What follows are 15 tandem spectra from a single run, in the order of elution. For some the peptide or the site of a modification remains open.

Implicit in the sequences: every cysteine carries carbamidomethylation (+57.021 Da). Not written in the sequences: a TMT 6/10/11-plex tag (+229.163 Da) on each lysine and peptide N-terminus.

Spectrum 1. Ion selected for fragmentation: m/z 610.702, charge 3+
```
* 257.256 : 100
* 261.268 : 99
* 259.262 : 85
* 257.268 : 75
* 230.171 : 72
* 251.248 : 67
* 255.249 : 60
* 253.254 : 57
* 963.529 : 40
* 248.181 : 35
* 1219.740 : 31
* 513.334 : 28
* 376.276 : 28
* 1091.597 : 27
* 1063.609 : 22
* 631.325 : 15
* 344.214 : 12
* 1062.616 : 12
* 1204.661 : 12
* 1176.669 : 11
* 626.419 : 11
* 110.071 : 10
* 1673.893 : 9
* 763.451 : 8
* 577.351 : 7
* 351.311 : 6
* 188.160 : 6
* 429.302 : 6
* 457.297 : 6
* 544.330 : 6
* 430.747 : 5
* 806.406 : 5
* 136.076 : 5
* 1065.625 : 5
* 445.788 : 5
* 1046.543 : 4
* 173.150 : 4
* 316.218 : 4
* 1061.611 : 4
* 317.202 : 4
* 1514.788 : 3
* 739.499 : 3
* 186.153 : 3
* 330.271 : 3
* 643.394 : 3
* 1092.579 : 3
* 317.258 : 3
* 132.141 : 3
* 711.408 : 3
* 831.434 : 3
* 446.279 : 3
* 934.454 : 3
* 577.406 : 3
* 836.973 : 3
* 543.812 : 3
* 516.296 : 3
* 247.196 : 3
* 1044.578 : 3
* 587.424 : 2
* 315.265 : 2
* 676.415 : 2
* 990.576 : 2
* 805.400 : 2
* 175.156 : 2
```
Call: KTCDQLLHK - highly likely
Modified residues: only the fixed ones | Theoretical neutral mass: 1829.0802 Da | Taxon: Mytilus galloprovincialis
Fragment matches: immonium H at 110.071; tag ion at 230.171; y1+ at 376.276; y2+ at 513.334; b1+ at 587.424; y3+ at 626.419; y4+ at 739.499; b4+ at 963.529; b5+ at 1091.597; b6+ at 1204.661

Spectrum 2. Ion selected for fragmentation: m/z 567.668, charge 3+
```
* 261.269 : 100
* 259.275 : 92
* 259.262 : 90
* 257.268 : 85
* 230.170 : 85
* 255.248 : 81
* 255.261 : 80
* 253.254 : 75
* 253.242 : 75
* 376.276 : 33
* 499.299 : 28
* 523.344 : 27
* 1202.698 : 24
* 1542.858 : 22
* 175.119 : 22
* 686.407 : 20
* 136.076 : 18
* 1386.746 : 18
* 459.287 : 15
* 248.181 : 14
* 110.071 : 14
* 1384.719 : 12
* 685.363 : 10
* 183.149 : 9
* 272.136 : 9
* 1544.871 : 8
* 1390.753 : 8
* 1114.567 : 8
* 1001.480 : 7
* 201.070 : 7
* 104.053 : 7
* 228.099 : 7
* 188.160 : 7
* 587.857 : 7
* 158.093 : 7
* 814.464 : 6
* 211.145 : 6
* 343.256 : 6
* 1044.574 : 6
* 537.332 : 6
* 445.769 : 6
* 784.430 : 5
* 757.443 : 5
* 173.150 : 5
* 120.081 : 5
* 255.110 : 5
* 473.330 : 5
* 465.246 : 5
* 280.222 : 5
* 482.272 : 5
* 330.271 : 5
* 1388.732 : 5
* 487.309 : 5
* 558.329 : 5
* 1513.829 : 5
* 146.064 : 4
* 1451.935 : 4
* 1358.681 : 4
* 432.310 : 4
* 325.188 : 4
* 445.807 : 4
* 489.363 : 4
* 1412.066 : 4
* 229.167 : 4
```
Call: KLGCVGEPLNR - highly likely
Modified residues: only the fixed ones | Theoretical neutral mass: 1699.9809 Da | Taxon: Mytilus galloprovincialis
Fragment matches: y1-NH3+ at 158.093; y1+ at 175.119; tag ion at 230.170; y2-NH3+ at 272.136; b4++ at 459.287; y4-NH3+ at 482.272; y4+ at 499.299; b6++ at 537.332; y6+ at 685.363; y7+ at 784.430; y9+ at 1001.480; y10+ at 1114.567; b7+ at 1202.698

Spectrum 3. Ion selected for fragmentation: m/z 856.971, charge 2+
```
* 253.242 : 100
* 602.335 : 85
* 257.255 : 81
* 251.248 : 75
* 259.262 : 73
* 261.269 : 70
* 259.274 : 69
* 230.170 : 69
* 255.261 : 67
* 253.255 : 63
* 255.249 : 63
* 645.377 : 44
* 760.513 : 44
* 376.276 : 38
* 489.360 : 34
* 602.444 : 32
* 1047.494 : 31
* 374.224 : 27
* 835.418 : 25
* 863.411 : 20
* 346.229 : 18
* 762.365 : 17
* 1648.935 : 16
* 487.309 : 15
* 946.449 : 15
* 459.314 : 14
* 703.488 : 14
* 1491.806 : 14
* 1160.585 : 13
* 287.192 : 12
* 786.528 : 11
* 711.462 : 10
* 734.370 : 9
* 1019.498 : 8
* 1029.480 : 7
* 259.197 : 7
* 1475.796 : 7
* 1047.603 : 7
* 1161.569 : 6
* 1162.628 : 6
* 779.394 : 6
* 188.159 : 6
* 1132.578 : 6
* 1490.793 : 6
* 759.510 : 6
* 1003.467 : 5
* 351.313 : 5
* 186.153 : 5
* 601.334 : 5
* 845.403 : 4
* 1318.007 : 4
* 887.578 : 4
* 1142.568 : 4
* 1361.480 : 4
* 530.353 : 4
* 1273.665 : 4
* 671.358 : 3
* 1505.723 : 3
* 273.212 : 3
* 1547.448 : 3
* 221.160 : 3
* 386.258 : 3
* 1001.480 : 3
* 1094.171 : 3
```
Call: GSIDCTM[+15.9949]TIIK - almost certain
Modified residues: oxidation on M7 | Theoretical neutral mass: 1711.9254 Da | Taxon: Mytilus galloprovincialis
Fragment matches: tag ion at 230.170; a1+ at 259.197; b1+ at 287.192; a2+ at 346.229; b2+ at 374.224; y1+ at 376.276; a3+ at 459.314; b3+ at 487.309; y2+ at 489.360; b4+ at 602.335; y3+ at 602.444; y4+ at 703.488; a5+ at 734.370; b5+ at 762.365; y5-CH4SO+ at 786.528; a6+ at 835.418; b6-H2O+ at 845.403; b6+ at 863.411; y6-CH4SO+ at 887.578; b7-CH4SO+ at 946.449; b8-CH4SO+ at 1047.494; y7-CH4SO+ at 1047.603; b9-CH4SO+ at 1160.585; y8-CH4SO+ at 1162.628; b10-CH4SO+ at 1273.665

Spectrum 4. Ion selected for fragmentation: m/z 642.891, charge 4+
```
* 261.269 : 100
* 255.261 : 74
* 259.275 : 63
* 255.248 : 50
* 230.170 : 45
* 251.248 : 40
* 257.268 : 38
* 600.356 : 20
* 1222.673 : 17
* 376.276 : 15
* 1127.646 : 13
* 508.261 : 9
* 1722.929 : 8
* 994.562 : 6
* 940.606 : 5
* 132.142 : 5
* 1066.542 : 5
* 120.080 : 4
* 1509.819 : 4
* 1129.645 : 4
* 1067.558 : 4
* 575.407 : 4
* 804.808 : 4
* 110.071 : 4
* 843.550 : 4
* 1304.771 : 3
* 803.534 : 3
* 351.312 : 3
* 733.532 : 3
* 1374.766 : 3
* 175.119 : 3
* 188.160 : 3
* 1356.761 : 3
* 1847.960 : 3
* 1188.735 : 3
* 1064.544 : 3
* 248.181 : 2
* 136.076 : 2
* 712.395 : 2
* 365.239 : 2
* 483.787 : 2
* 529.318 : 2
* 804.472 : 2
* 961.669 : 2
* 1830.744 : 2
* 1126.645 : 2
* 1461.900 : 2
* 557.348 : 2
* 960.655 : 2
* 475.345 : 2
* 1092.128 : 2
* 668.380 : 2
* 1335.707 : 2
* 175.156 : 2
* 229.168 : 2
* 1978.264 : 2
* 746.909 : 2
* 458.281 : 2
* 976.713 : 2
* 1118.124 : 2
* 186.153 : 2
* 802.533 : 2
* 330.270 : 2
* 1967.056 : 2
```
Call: YDKEIDLSSVNLKK - highly likely
Modified residues: only the fixed ones | Theoretical neutral mass: 2567.5346 Da | Taxon: Mytilus galloprovincialis
Fragment matches: immonium Y at 136.076; tag ion at 230.170; a1+ at 365.239; y1+ at 376.276; b2+ at 508.261; b7++ at 668.380; y2+ at 733.532; b9-NH3++ at 746.909; y4+ at 960.655; b4+ at 994.562; b6+ at 1222.673; y9+ at 1461.900; b9+ at 1509.819; b11+ at 1722.929

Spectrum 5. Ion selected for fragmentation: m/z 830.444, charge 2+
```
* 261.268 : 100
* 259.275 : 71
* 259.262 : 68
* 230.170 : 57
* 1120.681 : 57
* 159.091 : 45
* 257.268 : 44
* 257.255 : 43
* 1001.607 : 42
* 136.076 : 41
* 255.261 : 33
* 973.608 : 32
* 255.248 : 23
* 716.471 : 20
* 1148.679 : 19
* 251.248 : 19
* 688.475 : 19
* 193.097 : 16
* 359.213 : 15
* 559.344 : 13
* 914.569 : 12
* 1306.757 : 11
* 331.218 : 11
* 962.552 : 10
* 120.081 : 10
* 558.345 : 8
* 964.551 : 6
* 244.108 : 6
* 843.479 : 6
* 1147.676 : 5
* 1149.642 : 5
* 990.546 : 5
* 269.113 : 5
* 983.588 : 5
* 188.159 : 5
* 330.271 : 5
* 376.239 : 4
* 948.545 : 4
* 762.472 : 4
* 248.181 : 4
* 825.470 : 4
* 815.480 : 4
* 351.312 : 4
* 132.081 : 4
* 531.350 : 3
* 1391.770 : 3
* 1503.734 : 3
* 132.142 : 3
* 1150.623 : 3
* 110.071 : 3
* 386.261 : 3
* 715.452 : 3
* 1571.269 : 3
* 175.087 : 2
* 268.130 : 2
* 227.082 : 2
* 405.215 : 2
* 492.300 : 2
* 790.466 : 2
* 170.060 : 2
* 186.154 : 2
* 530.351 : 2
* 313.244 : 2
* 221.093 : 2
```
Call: EKPTSFWGYS - almost certain
Modified residues: only the fixed ones | Theoretical neutral mass: 1658.8710 Da | Taxon: Mytilus galloprovincialis
Fragment matches: immonium F at 120.081; immonium Y at 136.076; immonium W at 159.091; tag ion at 230.170; y2+ at 269.113; a1+ at 331.218; b1+ at 359.213; b5-H2O++ at 492.300; a2+ at 688.475; b2+ at 716.471; b4+ at 914.569; a5+ at 973.608; b5-H2O+ at 983.588; b5+ at 1001.607; a6+ at 1120.681; b6+ at 1148.679; b8+ at 1391.770

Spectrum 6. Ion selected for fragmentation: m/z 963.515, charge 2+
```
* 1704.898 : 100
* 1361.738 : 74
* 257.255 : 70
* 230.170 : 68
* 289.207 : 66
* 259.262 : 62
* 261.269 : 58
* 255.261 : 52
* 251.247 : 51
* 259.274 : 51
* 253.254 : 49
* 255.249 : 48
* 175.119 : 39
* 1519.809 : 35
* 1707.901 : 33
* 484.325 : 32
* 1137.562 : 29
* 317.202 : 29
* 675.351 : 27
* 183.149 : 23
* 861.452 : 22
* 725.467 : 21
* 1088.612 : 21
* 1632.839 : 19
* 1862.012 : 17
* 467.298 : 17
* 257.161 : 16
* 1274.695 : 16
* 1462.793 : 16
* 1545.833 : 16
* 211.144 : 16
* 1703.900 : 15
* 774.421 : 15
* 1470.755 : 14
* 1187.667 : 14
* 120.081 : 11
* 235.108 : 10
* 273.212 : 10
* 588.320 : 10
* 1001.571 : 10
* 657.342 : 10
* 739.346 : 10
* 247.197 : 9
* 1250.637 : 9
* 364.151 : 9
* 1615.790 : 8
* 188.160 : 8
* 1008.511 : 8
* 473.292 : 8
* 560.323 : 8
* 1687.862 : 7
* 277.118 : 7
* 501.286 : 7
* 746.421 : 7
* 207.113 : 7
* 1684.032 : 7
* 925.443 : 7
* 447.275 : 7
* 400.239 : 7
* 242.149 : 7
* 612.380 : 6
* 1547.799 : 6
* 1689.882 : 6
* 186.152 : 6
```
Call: SM[+15.9949]TSSVSFELQPIVR - almost certain
Modified residues: oxidation on M2 | Theoretical neutral mass: 1925.0131 Da
Fragment matches: immonium F at 120.081; y1+ at 175.119; tag ion at 230.170; y2-NH3+ at 257.161; a1+ at 289.207; b1+ at 317.202; internal-SFE at 364.151; b2-CH4SO+ at 400.239; y4-NH3+ at 467.298; y4+ at 484.325; y8++ at 501.286; b4-CH4SO+ at 588.320; y5+ at 612.380; b5-CH4SO+ at 675.351; y6+ at 725.467; b5+ at 739.346; b6-CH4SO+ at 774.421; b7-CH4SO+ at 861.452; b7+ at 925.443; y8+ at 1001.571; b8-CH4SO+ at 1008.511; y9+ at 1088.612; b9-CH4SO+ at 1137.562; y10+ at 1187.667; b10-CH4SO+ at 1250.637; y11+ at 1274.695; y12+ at 1361.738; y13+ at 1462.793

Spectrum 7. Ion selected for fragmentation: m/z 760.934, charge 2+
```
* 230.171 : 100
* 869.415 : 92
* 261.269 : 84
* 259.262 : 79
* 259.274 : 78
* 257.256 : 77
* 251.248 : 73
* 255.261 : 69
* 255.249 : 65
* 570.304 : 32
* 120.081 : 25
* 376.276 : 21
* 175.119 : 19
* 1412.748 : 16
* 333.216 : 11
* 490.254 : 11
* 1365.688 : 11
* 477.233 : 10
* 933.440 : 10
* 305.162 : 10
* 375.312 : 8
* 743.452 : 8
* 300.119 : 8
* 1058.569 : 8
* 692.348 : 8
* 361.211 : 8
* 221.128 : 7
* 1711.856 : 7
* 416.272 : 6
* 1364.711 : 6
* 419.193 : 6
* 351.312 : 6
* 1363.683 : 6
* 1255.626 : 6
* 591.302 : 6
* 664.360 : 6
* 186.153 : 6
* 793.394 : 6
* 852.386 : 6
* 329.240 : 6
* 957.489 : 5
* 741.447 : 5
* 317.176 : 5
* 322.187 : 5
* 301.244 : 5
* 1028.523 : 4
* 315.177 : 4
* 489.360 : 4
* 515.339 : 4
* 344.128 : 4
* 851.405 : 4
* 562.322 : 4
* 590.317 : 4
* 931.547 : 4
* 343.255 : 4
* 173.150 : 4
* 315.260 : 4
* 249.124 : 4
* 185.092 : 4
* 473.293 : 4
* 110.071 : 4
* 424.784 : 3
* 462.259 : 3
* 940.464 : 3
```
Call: SCLPMDVLK - highly likely
Modified residues: only the fixed ones | Theoretical neutral mass: 1519.8508 Da | Taxon: Mytilus galloprovincialis
Fragment matches: tag ion at 230.171; y1+ at 376.276; b2+ at 477.233; y2+ at 489.360; a3+ at 562.322; b3+ at 590.317; y6+ at 931.547; b6+ at 933.440
Likely interfering peptide: METTTFKDPSDFTFR/3 at m/z 761.06, with y1+ at 175.119; y2+ at 322.187; b2+ at 490.254; y4+ at 570.304; b3+ at 591.302; b4+ at 692.348; b5+ at 793.394; y7+ at 869.415; b6+ at 940.464; b8+ at 1412.748; b11+ at 1711.856

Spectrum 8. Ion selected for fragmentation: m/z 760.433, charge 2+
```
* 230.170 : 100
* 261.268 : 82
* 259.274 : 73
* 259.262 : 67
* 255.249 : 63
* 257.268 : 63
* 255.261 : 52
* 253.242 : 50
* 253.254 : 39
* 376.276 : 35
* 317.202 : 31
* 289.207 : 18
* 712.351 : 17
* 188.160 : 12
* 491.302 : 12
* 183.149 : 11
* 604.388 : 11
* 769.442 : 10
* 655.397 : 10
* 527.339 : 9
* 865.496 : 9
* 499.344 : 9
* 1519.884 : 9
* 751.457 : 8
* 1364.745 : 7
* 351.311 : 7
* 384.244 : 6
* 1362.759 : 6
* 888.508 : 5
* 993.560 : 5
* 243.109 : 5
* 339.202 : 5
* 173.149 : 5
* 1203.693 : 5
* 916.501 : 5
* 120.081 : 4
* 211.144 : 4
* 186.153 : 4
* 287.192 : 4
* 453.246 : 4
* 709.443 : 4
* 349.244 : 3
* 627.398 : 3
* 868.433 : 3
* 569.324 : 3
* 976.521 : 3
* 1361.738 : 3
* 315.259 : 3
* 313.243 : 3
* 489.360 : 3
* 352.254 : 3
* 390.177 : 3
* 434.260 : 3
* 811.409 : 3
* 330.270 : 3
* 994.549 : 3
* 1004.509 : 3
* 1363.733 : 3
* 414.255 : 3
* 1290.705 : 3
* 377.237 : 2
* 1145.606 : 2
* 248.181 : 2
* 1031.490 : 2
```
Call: FGYDVGYLK - highly likely
Modified residues: only the fixed ones | Theoretical neutral mass: 1518.8488 Da | Taxon: Mytilus galloprovincialis
Fragment matches: immonium F at 120.081; tag ion at 230.170; a1+ at 349.244; y1+ at 376.276; b1+ at 377.237; b2+ at 434.260; y2+ at 489.360; a3+ at 569.324; y4+ at 709.443; b4+ at 712.351; b5+ at 811.409; b6+ at 868.433; b7+ at 1031.490
Likely interfering peptide: SPIQNFLDK/2 at m/z 760.45, with b2+ at 414.255; y2+ at 491.302; b3+ at 527.339; y3+ at 604.388; b4+ at 655.397; y4+ at 751.457; b5+ at 769.442; y5+ at 865.496; b6+ at 916.501; y6+ at 993.560; y8+ at 1203.693

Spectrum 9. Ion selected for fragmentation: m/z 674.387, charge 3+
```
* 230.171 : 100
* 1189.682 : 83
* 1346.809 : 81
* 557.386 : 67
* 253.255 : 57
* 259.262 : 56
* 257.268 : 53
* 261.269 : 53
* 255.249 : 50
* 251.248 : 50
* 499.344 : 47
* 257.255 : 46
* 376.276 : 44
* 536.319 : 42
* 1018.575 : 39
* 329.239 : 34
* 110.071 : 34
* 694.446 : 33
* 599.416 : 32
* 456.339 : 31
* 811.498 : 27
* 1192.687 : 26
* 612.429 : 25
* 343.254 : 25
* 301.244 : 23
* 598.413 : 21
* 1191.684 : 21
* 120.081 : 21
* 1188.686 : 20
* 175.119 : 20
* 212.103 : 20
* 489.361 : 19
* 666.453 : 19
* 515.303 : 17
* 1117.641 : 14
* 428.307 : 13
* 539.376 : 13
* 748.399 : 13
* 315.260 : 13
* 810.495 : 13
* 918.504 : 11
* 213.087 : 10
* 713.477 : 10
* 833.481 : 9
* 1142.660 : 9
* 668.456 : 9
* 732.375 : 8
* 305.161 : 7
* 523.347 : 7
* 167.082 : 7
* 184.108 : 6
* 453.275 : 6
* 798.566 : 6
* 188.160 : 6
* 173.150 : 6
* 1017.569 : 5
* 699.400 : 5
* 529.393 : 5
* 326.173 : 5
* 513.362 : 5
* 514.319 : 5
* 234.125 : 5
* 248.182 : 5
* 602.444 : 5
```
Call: VNAANAQAFLSESIK - more likely than not
Fragment matches: immonium F at 120.081; tag ion at 230.171; a1+ at 301.244; b1+ at 329.239; y1+ at 376.276; y6++ at 453.275; y2+ at 489.361; b3+ at 514.319; b5+ at 699.400
Likely interfering peptide: VVAVPDLTFR/2 at m/z 673.41, with y1+ at 175.119; b2+ at 428.307; b3+ at 499.344; y4+ at 536.319; b4+ at 598.413; y6+ at 748.399; b6+ at 810.495; y8+ at 918.504; y9+ at 1017.569

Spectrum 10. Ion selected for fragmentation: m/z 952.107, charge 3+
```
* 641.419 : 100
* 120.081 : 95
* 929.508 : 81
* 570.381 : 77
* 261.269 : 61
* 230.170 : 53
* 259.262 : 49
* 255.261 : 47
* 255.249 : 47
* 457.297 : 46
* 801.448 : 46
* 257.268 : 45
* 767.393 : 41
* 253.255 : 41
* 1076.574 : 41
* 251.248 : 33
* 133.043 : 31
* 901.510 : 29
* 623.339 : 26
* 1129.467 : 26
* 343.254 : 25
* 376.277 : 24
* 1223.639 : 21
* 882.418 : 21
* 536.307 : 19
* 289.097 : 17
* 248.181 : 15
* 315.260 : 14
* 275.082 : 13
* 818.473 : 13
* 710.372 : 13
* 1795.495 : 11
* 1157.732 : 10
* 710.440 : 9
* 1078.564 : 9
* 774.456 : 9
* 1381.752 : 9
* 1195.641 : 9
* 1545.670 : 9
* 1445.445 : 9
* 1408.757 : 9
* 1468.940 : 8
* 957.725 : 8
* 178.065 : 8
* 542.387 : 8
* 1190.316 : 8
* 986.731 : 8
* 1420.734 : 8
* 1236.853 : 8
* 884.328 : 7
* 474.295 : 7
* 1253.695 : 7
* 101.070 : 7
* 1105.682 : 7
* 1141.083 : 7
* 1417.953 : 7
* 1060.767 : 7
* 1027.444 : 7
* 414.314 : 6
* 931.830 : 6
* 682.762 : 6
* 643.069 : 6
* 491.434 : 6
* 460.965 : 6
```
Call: LNIACQFFVCNESCDGSSCK - almost certain
Modified residues: only the fixed ones | Theoretical neutral mass: 2853.2960 Da | Taxon: Mytilus galloprovincialis
Fragment matches: immonium Q at 101.070; immonium F at 120.081; immonium C(cam) at 133.043; tag ion at 230.170; internal-CN at 275.082; internal-CQ at 289.097; a1+ at 315.260; b1+ at 343.254; y1+ at 376.277; b2+ at 457.297; y2+ at 536.307; a3+ at 542.387; b3+ at 570.381; y3+ at 623.339; b4+ at 641.419; y4+ at 710.372; y5+ at 767.393; b5+ at 801.448; y6+ at 882.418; a6+ at 901.510; b6+ at 929.508; y15++ at 1027.444; b7+ at 1076.574; b8+ at 1223.639

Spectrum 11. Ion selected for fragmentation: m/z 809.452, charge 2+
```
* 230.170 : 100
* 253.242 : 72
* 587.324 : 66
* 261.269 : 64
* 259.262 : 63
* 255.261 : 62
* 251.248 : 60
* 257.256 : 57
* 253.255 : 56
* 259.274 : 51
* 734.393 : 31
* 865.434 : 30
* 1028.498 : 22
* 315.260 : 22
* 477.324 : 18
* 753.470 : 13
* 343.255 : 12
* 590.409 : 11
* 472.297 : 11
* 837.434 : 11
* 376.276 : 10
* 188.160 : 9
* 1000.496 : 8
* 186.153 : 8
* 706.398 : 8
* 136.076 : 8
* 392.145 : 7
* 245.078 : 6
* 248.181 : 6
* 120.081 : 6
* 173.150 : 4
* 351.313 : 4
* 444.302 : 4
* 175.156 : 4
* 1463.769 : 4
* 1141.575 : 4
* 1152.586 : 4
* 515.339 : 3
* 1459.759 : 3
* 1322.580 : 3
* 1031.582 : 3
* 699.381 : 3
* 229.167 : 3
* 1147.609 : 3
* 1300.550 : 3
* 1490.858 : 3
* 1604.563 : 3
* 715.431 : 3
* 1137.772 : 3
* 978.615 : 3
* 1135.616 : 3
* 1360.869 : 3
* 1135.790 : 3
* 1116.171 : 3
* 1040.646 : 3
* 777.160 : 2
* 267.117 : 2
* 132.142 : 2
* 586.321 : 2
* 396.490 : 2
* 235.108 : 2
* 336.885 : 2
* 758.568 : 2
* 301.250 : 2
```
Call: IEDFMYLTK - almost certain
Modified residues: only the fixed ones | Theoretical neutral mass: 1616.8890 Da | Taxon: Mytilus galloprovincialis
Fragment matches: immonium F at 120.081; immonium Y at 136.076; tag ion at 230.170; a1+ at 315.260; b1+ at 343.255; y1+ at 376.276; internal-EDF at 392.145; a2+ at 444.302; b2+ at 472.297; y2+ at 477.324; b3+ at 587.324; y3+ at 590.409; a4+ at 706.398; b4+ at 734.393; y4+ at 753.470; a5+ at 837.434; b5+ at 865.434; a6+ at 1000.496; b6+ at 1028.498; y6+ at 1031.582; b7+ at 1141.575

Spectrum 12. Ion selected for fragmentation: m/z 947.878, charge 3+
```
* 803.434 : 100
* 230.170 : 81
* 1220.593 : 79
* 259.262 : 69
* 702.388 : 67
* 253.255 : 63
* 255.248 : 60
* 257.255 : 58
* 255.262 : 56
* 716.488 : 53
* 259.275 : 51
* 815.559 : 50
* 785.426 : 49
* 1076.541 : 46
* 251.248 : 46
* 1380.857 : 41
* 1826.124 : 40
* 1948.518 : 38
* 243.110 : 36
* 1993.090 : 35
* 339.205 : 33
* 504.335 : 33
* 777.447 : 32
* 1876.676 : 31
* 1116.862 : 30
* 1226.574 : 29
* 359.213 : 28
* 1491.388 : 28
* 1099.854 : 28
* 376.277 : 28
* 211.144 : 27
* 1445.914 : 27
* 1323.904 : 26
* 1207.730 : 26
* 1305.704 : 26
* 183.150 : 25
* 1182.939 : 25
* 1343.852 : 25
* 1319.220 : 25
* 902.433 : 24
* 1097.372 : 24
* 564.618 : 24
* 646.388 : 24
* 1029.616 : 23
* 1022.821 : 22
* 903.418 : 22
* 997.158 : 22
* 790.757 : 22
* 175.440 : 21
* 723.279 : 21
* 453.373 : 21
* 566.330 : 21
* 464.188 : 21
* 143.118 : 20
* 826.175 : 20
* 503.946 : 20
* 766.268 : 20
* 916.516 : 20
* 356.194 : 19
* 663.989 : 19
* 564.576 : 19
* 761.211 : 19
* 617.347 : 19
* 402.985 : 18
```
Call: EITETICSGIQPLQNLVVLQK - almost certain
Modified residues: only the fixed ones | Theoretical neutral mass: 2840.6087 Da
Fragment matches: tag ion at 230.170; internal-IQP at 339.205; internal-LQN at 356.194; b1+ at 359.213; y1+ at 376.277; y2+ at 504.335; internal-PLQNL at 566.330; b4+ at 702.388; y4+ at 716.488; b5-H2O+ at 785.426; b5+ at 803.434; y5+ at 815.559; b6+ at 916.516; b7+ at 1076.541; b9+ at 1220.593

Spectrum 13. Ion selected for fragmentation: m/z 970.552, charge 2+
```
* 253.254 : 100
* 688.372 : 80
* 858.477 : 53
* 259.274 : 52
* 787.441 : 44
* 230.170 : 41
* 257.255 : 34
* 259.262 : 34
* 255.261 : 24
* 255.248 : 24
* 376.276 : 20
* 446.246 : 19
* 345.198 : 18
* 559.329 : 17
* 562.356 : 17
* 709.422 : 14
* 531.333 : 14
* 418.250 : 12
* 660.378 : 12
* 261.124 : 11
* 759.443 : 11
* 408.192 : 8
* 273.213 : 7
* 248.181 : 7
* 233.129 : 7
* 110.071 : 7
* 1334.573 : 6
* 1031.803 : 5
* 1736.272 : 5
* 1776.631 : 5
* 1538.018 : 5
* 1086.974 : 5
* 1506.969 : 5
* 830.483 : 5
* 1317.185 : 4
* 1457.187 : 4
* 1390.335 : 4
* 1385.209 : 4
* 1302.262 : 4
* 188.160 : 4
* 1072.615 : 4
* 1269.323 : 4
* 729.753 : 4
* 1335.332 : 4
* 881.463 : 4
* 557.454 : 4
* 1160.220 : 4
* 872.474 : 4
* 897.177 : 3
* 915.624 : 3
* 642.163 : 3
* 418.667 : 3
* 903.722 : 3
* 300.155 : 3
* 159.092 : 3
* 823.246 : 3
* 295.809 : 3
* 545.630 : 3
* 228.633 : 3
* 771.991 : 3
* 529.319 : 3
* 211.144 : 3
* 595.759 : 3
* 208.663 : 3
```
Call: DTLEVALPYFWK - almost certain
Modified residues: only the fixed ones | Theoretical neutral mass: 1939.0861 Da | Taxon: Mytilus galloprovincialis
Fragment matches: immonium W at 159.092; tag ion at 230.170; internal-EVA at 300.155; b1+ at 345.198; y1+ at 376.276; internal-PYF at 408.192; a2+ at 418.250; b2+ at 446.246; a3+ at 531.333; b3+ at 559.329; y2+ at 562.356; a4+ at 660.378; b4+ at 688.372; y3+ at 709.422; a5+ at 759.443; b5+ at 787.441; a6+ at 830.483; b6+ at 858.477

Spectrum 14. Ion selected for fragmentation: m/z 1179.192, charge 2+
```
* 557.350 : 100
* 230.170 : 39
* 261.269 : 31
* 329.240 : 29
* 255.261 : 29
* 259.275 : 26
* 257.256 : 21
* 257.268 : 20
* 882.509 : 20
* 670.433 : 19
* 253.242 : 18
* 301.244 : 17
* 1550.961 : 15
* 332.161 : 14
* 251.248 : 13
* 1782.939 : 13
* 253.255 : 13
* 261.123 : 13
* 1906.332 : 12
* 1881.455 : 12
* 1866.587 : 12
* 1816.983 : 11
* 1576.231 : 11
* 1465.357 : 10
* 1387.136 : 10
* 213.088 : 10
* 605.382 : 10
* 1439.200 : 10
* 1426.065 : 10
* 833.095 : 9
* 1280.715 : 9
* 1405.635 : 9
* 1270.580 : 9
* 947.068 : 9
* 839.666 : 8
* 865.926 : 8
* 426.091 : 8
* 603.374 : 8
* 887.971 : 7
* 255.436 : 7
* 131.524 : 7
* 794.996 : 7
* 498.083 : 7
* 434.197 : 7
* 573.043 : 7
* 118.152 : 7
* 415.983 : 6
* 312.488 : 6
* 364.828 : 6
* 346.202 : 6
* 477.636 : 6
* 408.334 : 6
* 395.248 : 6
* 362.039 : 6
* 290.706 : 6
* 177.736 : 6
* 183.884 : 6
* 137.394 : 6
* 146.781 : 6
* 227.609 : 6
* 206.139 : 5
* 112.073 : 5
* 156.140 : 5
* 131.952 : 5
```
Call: VLDLPDVPYALLVDAGTK - highly likely
Modified residues: only the fixed ones | Theoretical neutral mass: 2356.3659 Da | Taxon: Mytilus galloprovincialis
Fragment matches: tag ion at 230.170; a1+ at 301.244; b1+ at 329.240; internal-PYA at 332.161; b3+ at 557.350; y4+ at 605.382; b4+ at 670.433; b6+ at 882.509

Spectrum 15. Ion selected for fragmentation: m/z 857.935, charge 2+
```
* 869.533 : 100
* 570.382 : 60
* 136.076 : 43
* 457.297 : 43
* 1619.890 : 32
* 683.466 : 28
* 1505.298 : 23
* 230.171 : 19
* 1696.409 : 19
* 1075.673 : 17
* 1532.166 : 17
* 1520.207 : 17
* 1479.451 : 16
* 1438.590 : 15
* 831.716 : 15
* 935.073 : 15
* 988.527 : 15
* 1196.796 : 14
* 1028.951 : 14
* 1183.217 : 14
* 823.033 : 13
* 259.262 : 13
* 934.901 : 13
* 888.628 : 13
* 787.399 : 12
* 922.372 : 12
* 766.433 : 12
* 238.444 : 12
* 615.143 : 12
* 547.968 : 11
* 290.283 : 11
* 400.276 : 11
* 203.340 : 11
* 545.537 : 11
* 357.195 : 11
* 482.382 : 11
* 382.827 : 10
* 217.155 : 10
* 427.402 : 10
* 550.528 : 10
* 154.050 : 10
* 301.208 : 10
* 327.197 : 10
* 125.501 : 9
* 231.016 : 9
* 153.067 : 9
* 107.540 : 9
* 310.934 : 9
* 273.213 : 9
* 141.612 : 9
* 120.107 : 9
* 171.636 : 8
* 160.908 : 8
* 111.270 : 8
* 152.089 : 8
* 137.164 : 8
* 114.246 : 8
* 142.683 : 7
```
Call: AVGIIADYLESM[+15.9949]GM - more likely than not or AVGIIADYLESMGM[+15.9949] - less likely
Taxon: Mytilus galloprovincialis
Fragment matches, assuming the first: immonium Y at 136.076; tag ion at 230.171; a1+ at 273.213; b1+ at 301.208; b2+ at 400.276; b3+ at 457.297; b4+ at 570.382; b5+ at 683.466; b7+ at 869.533

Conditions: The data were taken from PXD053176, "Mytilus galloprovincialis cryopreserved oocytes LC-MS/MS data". The sample derives from Mytilus galloprovincialis. Conditions of this sample: material: oocytes; multiplexed conditions: seawater control, DMSO 1.5 M, ethylene glycol 1.5 M, each cryoprotectant with flash freezing or monitored slow freezing; fraction: 6. Digested with trypsin. The instrument in this experiment was LTQ Orbitrap Elite.